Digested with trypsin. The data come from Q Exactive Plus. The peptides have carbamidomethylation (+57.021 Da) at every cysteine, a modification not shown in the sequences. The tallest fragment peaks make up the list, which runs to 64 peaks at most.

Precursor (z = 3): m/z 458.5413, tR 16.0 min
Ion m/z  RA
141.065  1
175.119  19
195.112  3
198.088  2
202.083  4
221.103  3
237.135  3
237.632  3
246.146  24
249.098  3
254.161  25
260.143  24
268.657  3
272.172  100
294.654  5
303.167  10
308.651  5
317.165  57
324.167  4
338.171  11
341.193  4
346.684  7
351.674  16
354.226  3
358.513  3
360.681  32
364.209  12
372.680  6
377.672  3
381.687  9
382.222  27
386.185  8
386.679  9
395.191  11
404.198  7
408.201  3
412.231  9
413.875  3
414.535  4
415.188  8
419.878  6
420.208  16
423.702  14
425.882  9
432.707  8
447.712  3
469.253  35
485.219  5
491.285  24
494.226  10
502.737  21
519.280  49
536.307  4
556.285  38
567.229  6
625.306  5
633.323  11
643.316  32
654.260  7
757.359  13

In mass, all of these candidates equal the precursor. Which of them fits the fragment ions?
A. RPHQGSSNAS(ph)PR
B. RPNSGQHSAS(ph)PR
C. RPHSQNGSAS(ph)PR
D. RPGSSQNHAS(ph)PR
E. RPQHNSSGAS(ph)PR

E.

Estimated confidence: 99%
Peaks accounted for:
y1: 175.119
y2: 272.172
y5: 567.229
y6: 654.260
b2: 254.161
b3: 382.222
b4: 519.280
b4++: 260.143
b5: 633.323
b5++: 317.165
b6++: 360.681
b7++: 404.198
b8++: 432.707
y3-H3PO4: 341.193
y4-H3PO4: 412.231
y5-H3PO4: 469.253
y6-H3PO4: 556.285
y7-H3PO4: 643.316
y8-H3PO4: 757.359
y9-H3PO4++: 447.712
b2-NH3: 237.135
b3-H2O: 364.209
b5-NH3++: 308.651
b6-H2O++: 351.674
b7-H2O++: 395.191
b8-H2O++: 423.702
b10-H3PO4++: 502.737
a3: 354.226
a4: 491.285
parent-H3PO4+++: 425.882
int. NS: 202.083